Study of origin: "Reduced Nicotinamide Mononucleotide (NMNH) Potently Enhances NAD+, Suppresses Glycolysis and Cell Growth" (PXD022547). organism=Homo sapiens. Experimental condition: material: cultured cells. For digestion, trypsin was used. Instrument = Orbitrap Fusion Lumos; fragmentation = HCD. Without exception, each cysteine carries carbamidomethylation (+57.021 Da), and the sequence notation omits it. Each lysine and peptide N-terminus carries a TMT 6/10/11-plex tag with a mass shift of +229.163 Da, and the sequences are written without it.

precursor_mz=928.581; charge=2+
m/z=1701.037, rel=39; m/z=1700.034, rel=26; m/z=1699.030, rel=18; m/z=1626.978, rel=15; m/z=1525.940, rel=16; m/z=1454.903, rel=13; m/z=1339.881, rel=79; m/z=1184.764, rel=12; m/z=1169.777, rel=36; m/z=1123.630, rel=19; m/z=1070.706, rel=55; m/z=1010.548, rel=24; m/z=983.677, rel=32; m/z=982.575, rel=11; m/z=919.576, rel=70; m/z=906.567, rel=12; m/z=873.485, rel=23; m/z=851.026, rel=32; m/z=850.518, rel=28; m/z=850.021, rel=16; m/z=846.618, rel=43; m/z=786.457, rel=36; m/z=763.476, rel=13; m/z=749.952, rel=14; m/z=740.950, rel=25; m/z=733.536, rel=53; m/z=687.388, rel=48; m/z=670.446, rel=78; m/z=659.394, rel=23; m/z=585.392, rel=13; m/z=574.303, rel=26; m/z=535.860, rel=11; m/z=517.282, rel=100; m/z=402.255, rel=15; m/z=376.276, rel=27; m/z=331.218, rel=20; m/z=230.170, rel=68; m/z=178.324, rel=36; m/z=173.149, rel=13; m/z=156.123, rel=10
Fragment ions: 376.276 = y1, 733.536 = y2, 846.618 = y3, 983.677 = y4, 1070.706 = y5, 535.860 = y5^2, 1169.777 = y6, 585.392 = y6^2, 1339.881 = y8, 670.446 = y8^2, 1454.903 = y9, 1525.940 = y10, 763.476 = y10^2, 331.218 = b1, 402.255 = b2, 517.282 = b3, 574.303 = b4, 687.388 = b5, 786.457 = b6, 873.485 = b7, 1010.548 = b8, 1123.630 = b9, 740.950 = b10^2, 659.394 = a5, 919.576 = p-18^2, 230.170 = whole tag
Match: TADGIVSHLKK
Conf.: near certain
Elemental formula: C75[13C]12H149N18[15N]3O22
Theoretical neutral mass: 1855.1500 Da
Intensity explained: 78%
Organism: Homo sapiens
Order taken from the database: none